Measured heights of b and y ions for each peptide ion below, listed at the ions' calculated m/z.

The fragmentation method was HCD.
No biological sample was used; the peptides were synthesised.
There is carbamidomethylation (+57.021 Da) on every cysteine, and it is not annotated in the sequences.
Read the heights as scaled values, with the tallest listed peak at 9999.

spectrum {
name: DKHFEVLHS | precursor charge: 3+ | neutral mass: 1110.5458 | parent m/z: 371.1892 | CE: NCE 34
106.050 (2500) [y1], 191.098 (1400) [b3²⁺], 228.134 (200) [y4²⁺], 243.109 (9999) [y2],
244.129 (800) [b2], 264.632 (100) [b4²⁺], 329.153 (1000) [b5²⁺], 356.193 (3798) [y3],
378.687 (1200) [b6²⁺], 381.188 (2400) [b3], 434.719 (600) [y7²⁺], 435.229 (800) [b7²⁺],
455.261 (1899) [y4], 498.767 (100) [y8²⁺], 528.257 (800) [b4], 584.304 (1100) [y5],
657.299 (1400) [b5], 731.372 (400) [y6], 756.367 (1300) [b6], 869.452 (100) [b7]
}

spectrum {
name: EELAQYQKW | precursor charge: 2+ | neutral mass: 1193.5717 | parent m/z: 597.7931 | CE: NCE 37
205.097 (1899) [y1], 259.092 (9999) [b2], 333.192 (9799) [y2], 372.177 (1600) [b3],
461.251 (1400) [y3], 571.272 (200) [b5], 624.314 (2400) [y4], 752.373 (1200) [y5],
823.410 (2400) [y6], 936.494 (900) [y7]
}

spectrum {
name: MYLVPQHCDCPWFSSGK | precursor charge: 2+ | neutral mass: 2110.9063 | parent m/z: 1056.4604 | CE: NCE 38
147.113 (500) [y1], 204.134 (1300) [y2], 291.166 (1500) [y3], 295.111 (9999) [b2],
378.198 (1999) [y4], 408.195 (3300) [b3], 507.264 (200) [b4], 525.267 (1300) [y5],
690.777 (400) [y11²⁺], 711.346 (300) [y6], 808.399 (1600) [y7], 968.429 (700) [y8],
1083.456 (200) [y9], 1243.487 (400) [y10], 1380.546 (500) [y11], 1605.657 (300) [y13]
}

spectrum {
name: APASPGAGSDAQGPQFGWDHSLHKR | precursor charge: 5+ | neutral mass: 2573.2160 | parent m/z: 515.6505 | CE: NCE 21
169.097 (1200) [b2], 175.119 (666) [y1], 240.134 (666) [b3], 259.821 (400) [y6³⁺],
327.166 (4267) [b4], 389.228 (1466) [y6²⁺], 428.220 (1999) [y10³⁺], 481.241 (6533) [b6],
503.257 (5331) [y12³⁺], 522.264 (9730) [y13³⁺], 539.781 (1466) [y8²⁺], 552.278 (3733) [b7],
564.950 (5331) [y14³⁺], 568.291 (8134) [y9²⁺], 588.629 (3999) [y15³⁺], 609.299 (3200) [b8],
626.971 (2534) [y16³⁺], 641.826 (9999) [y10²⁺], 655.982 (1733) [y17³⁺], 674.989 (2267) [y18³⁺],
696.331 (1200) [b9], 698.668 (666) [y19³⁺], 705.855 (1200) [y11²⁺], 754.381 (3867) [y12²⁺],
782.892 (8798) [y13²⁺], 811.358 (3867) [b10], 846.921 (1333) [y14²⁺], 882.395 (666) [b11],
1067.475 (400) [b13]
}

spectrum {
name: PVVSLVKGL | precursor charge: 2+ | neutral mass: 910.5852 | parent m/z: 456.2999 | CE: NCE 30
132.102 (1899) [y1], 189.123 (1000) [y2], 197.128 (9999) [b2], 296.197 (2199) [b3],
317.218 (5698) [y3], 383.229 (900) [b4], 390.753 (500) [b8²⁺], 416.287 (1899) [y4],
496.313 (1400) [b5], 529.371 (700) [y5], 595.381 (700) [b6], 616.403 (4199) [y6],
715.471 (8100) [y7], 723.476 (200) [b7], 814.540 (2300) [y8]
}

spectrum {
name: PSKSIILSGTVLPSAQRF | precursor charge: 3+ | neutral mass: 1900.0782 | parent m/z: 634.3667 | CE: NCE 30
166.086 (400) [y1], 185.092 (200) [b2], 313.187 (300) [b3], 353.188 (3300) [y6²⁺],
409.730 (500) [y7²⁺], 413.755 (100) [b8²⁺], 450.246 (200) [y3], 492.790 (500) [b10²⁺],
513.303 (300) [b5], 521.283 (400) [y4], 542.324 (300) [b11²⁺], 608.315 (1000) [y5],
626.387 (700) [b6], 705.368 (9999) [y6], 739.471 (500) [b7], 818.452 (1800) [y7],
826.503 (200) [b8], 883.525 (200) [b9], 917.520 (400) [y8], 984.572 (600) [b10],
1083.641 (700) [b11], 1162.621 (100) [y11], 1196.725 (200) [b12]
}

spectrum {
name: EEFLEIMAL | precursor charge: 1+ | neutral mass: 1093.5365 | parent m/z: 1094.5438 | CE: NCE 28
259.092 (3100) [b2], 406.161 (7699) [b3], 519.245 (5698) [b4], 648.288 (9999) [b5],
761.372 (4199) [b6], 892.412 (1400) [b7]
}

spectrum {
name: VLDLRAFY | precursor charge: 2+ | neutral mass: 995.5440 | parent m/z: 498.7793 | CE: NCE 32
182.081 (1100) [y1], 213.160 (1000) [b2], 328.187 (300) [b3], 556.288 (600) [y4],
669.372 (4499) [y5], 784.399 (9999) [y6], 815.477 (500) [b7], 897.483 (3501) [y7]
}

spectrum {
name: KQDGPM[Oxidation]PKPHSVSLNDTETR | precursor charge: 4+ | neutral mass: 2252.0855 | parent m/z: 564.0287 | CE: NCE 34
175.119 (1700) [y1], 253.632 (300) [y4²⁺], 257.161 (600) [b2], 263.635 (900) [b5²⁺],
276.167 (6098) [y2], 337.152 (1300) [b6²⁺], 368.167 (300) [y6²⁺], 372.188 (1899) [b3],
378.190 (2600) [b10³⁺], 405.209 (3798) [y3], 407.201 (3899) [b11³⁺], 424.709 (500) [y7²⁺],
429.209 (3601) [b4], 440.224 (1000) [b12³⁺], 468.225 (100) [y8²⁺], 469.235 (3100) [b13³⁺],
498.253 (300) [b9²⁺], 506.257 (8197) [y4], 506.929 (100) [b14³⁺], 517.759 (300) [y9²⁺],
526.262 (700) [b5], 544.944 (200) [b15³⁺], 566.782 (3701) [b10²⁺], 583.286 (500) [b16³⁺],
610.298 (3200) [b11²⁺], 621.284 (6601) [y5], 629.805 (200) [y11²⁺], 659.832 (1100) [b12²⁺],
666.318 (200) [y18³⁺], 673.297 (900) [b6], 678.331 (600) [y12²⁺], 703.348 (2400) [b13²⁺],
735.327 (9999) [y6], 742.379 (200) [y13²⁺], 759.890 (600) [b14²⁺], 790.905 (400) [y14²⁺],
816.912 (200) [b15²⁺], 848.411 (2099) [y7], 874.425 (200) [b16²⁺], 898.445 (200) [b8],
935.443 (4499) [y8], 1034.511 (400) [y9], 1121.543 (300) [y10]
}

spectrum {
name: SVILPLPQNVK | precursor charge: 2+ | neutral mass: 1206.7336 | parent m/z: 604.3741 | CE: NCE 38
147.113 (200) [y1], 187.108 (7001) [b2], 293.171 (200) [y5²⁺], 300.192 (4799) [b3],
360.224 (1200) [y3], 398.240 (500) [y7²⁺], 413.276 (100) [b4], 488.283 (300) [y4],
585.336 (9999) [y5], 698.420 (700) [y6], 795.472 (3899) [y7], 908.556 (500) [y8],
1021.640 (100) [y9]
}

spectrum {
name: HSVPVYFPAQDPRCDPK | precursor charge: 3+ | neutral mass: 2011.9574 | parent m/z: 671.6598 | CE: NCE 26
147.113 (430) [y1], 225.098 (2365) [b2], 244.166 (9999) [y2], 324.167 (2795) [b3],
386.692 (1183) [y6²⁺], 520.288 (430) [b5], 592.280 (645) [y10²⁺], 665.814 (323) [y11²⁺],
683.351 (645) [b6], 747.346 (430) [y12²⁺], 772.377 (1183) [y6], 796.880 (323) [y13²⁺],
830.420 (645) [b7], 845.406 (5375) [y14²⁺], 885.407 (8388) [b15²⁺], 894.941 (1398) [y15²⁺],
938.457 (645) [y16²⁺], 1183.552 (752) [y10], 1241.595 (1720) [b11], 1330.621 (107) [y11]
}

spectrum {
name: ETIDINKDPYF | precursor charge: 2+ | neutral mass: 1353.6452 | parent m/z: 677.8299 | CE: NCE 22
166.086 (7499) [y1], 426.202 (5000) [y3], 459.209 (2500) [b4], 513.759 (5000) [b9²⁺],
572.293 (5000) [b5], 595.290 (5000) [b10²⁺], 669.324 (9999) [y5], 783.367 (9999) [y6],
896.451 (5000) [y7], 929.457 (5000) [b8], 1011.478 (7499) [y8], 1026.510 (5000) [b9],
1124.562 (2500) [y9], 1189.573 (7499) [b10]
}

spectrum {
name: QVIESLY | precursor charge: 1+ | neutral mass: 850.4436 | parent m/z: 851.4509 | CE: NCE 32
182.081 (1400) [y1], 228.134 (9999) [b2], 295.165 (1500) [y2], 341.218 (4199) [b3],
382.197 (600) [y3], 470.261 (2099) [b4], 557.293 (1700) [b5], 670.377 (500) [b6]
}

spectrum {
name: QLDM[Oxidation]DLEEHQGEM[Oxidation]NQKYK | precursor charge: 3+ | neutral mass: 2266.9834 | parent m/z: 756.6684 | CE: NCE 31
147.113 (3225) [y1], 242.150 (2903) [b2], 310.176 (7416) [y2], 357.177 (968) [b3],
438.271 (968) [y3], 564.237 (968) [b9²⁺], 571.269 (2903) [y9²⁺], 639.798 (4838) [y10²⁺],
704.320 (5161) [y11²⁺], 768.841 (9032) [y12²⁺], 825.383 (7416) [y13²⁺], 827.408 (1290) [y6],
882.896 (9999) [y14²⁺], 956.414 (2580) [y15²⁺], 1013.472 (5483) [y8], 1013.928 (8710) [y16²⁺],
1141.531 (2258) [y9]
}